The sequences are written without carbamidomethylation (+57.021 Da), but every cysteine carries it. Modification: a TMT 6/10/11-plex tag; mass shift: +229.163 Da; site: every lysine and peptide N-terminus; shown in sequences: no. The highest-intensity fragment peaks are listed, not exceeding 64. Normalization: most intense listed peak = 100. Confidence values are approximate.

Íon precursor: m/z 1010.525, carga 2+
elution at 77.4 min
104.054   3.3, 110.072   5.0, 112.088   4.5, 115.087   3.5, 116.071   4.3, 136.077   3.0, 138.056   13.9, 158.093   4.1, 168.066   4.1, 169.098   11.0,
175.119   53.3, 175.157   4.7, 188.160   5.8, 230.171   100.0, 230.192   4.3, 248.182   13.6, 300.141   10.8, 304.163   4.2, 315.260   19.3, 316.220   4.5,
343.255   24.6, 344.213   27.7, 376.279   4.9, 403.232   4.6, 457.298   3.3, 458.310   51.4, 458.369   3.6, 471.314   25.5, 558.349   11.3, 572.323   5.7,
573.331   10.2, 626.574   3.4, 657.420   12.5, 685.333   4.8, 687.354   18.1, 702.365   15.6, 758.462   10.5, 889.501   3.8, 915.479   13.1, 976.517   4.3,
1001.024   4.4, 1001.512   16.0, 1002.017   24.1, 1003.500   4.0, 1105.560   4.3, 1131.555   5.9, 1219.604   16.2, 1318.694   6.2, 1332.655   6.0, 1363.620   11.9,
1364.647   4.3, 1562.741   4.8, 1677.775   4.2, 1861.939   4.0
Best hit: IQSVTMSENVPAMVER (secure, 99%)
Modifications: only the fixed ones
Monoisotopic mass: 2019.0332 Da
Backbone bonds with an ion: 13 of 15
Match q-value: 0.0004
Protein match: Pregnancy zone protein-like (PZP, A0ABI7YCX2)
Fragment ions: y1 175.12 | y2 304.16 | y3 403.23 | y6 702.37 | y8 915.48 | y10 1131.56 | y12 1363.62 | y15 1677.78 | b1 343.26 | b2 471.31 | b3 558.35 | b4 657.42 | b5 758.46 | b6 889.50 | b7 976.52 | b8 1105.56 | b9 1219.60 | b10 1318.69 | y1-NH3 158.09 | y6-NH3 685.33 | a1 315.26 | precursor-H2O^2+ 1001.51 | precursor-NH3^2+ 1002.02 | int(PA) 169.10 | int(PAM) 300.14 | immonium M 104.05 | immonium R-NH3 112.09 | whole tag 230.17

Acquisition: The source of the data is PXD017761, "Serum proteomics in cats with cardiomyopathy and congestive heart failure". The material is from Felis catus. Protease for the digest: trypsin. The instrument used was Q Exactive.